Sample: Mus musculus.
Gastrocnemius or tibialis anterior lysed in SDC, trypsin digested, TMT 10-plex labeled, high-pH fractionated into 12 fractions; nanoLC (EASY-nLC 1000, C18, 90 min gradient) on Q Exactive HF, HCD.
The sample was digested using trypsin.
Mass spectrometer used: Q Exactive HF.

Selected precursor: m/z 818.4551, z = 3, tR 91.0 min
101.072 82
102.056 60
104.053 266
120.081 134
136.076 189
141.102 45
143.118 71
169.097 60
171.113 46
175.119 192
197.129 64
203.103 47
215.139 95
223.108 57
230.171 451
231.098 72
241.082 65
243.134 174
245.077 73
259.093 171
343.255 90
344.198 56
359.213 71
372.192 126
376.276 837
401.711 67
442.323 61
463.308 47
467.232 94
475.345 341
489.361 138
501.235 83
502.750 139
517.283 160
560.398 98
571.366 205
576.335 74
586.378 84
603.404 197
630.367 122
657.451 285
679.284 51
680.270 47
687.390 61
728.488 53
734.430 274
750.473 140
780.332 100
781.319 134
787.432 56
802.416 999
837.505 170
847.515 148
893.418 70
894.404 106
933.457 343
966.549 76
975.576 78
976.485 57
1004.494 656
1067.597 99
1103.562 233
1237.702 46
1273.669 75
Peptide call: (+229.16)-EGTIGDMAVLGITESFQVK(+229.16) [very high]
Mods: a TMT 6/10/11-plex tag on the N-terminus and a TMT 6/10/11-plex tag on K19
Molecular formula: C103[13C]8H183N23[15N]2O34S
Theoretical neutral mass: 2452.3289 Da
Backbone bonds with an ion: 17 of 18
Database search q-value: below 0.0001
Organism: Mus musculus
Measured neutral mass: 2452.343 Da
Residues the ladder does not order: G2-T3
Peak annotations: y1 +K(+229.16) at 376.276; y2 +V at 475.345; y3 +Q at 603.404; y4 +F at 750.473; y5 +S at 837.505; y6 +E at 966.549; y7 +T at 1067.597; y9 +GI at 1237.702; b1 +(+229.16)-E at 359.213; b3 +GT at 517.283; b4 +I at 630.367; b5 +G at 687.390; b6 +D at 802.416; b7 +M at 933.457; b8 +A at 1004.494; b9 +V at 1103.562; b11 +LG at 1273.669; y3-NH3 at 586.378; IG-CO internal at 143.118; IG internal at 171.113; TI-H2O internal at 197.129; TE-CO internal at 203.103; TI internal at 215.139; TE internal at 231.098; imm Q at 101.072; imm E at 102.056; imm M at 104.053; imm F at 120.081; whole tag at 230.171
Likely also present: (+229.16)-IVEYLQSYDEITAMTGDGVNDAPALK(+229.16)/4 at m/z 818.68, with b2 at 442.323; y2 at 489.361; y3 at 560.398; b3 at 571.366; y4 at 657.451; y5 at 728.488; b4 at 734.430; b5 at 847.515; b6 at 975.576